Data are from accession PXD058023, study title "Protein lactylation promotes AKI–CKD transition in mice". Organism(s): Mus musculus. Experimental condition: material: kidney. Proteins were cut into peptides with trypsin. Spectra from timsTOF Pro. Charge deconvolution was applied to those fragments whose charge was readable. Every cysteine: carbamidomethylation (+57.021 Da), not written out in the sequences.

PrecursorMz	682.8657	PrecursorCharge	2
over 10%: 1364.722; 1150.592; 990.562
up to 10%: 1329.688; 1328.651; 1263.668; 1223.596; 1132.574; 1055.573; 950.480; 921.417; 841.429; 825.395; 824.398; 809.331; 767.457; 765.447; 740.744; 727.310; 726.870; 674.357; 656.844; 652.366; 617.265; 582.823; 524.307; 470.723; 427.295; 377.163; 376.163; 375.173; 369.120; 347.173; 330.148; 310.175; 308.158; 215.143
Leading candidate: TICPQLQK[+86.0368]YK
Match probability: 0.90
Mods: hydroxyisobutyrylation on K8
Elemental formula: C61H101N15O18S
Calculated mass: 1363.7170 Da
Mass error: -0.1 ppm
Matched intensity: 87%
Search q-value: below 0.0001
Source protein: D-glutamate cyclase, mitochondrial (Dglucy, Q8BH86)
Protein positions: 84-93
Species: Mus musculus
Neutral mass: 1363.717 Da
Stretches of unproven order: P4-Q5, Y9-K10
Interpreted peaks: y2 at 310.175 | a3 at 347.173 | b3 at 375.173 | y3 at 524.307 | y4 at 652.366 | parent-NH3++ at 674.357 | y5 at 765.447 | b7-NH3 at 824.398 | b7 at 841.429 | y7 at 990.562 | b8 at 1055.573 | y8 at 1150.592 | y9 at 1263.668 | parent at 1364.722